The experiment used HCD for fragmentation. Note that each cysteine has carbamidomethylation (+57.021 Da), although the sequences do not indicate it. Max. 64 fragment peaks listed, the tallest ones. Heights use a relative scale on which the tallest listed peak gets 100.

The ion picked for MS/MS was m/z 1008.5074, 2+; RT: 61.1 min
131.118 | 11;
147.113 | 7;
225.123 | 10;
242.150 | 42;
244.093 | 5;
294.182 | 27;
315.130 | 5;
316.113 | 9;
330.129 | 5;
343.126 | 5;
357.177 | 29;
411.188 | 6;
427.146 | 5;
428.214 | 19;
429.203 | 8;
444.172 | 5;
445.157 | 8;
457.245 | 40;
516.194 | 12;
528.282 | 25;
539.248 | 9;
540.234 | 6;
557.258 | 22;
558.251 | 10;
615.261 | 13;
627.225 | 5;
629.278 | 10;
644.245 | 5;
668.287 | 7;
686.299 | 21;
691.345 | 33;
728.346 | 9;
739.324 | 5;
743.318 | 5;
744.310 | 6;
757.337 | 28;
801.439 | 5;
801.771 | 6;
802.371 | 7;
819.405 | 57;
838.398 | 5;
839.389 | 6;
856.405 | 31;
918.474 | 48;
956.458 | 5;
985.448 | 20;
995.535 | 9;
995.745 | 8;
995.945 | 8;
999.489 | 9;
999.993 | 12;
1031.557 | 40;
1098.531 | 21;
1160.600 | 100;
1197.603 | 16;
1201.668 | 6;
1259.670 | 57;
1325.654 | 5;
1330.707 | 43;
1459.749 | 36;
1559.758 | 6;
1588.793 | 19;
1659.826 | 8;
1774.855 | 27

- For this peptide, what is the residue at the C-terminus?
  Lysine, written K.

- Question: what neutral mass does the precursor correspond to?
  Take the m/z, subtract 1.00728, multiply what remains by 2, and you get 2015.000 Da.

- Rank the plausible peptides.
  {"LQDAEEAVELVQYAYFK": "90%"}

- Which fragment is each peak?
  y1 147.113 | b2-NH3 225.123 | b2 242.150 | QD internal 244.093 | y2 294.182 | QDA internal 315.130 | DAE internal 316.113 | AEE internal 330.129 | b3 357.177 | b4-NH3 411.188 | b4 428.214 | QDAE internal 444.172 | DAEE internal 445.157 | y3 457.245 | y4 528.282 | b5-H2O 539.248 | b5-NH3 540.234 | b5 557.258 | b6-H2O 668.287 | b6 686.299 | y5 691.345 | b7-H2O 739.324 | b7 757.337 | y6-NH3 802.371 | y6 819.405 | b8-H2O 838.398 | b8 856.405 | y7 918.474 | b9 985.448 | parent-H2O++ 999.489 | parent-NH3++ 999.993 | y8 1031.557 | b10 1098.531 | y9 1160.600 | b11 1197.603 | y10 1259.670 | b12 1325.654 | y11 1330.707 | y12 1459.749 | b14 1559.758 | y13 1588.793 | y14 1659.826 | y15 1774.855

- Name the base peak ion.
  The peak at m/z 1160.600 is assigned to y9, which represents the last 9 residues (ELVQYAYFK), charge 1+.

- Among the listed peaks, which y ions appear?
  y1, y2, y3, y4, y5, y6, y7, y8, y9, y10, y11, y12, y13, y14 and y15.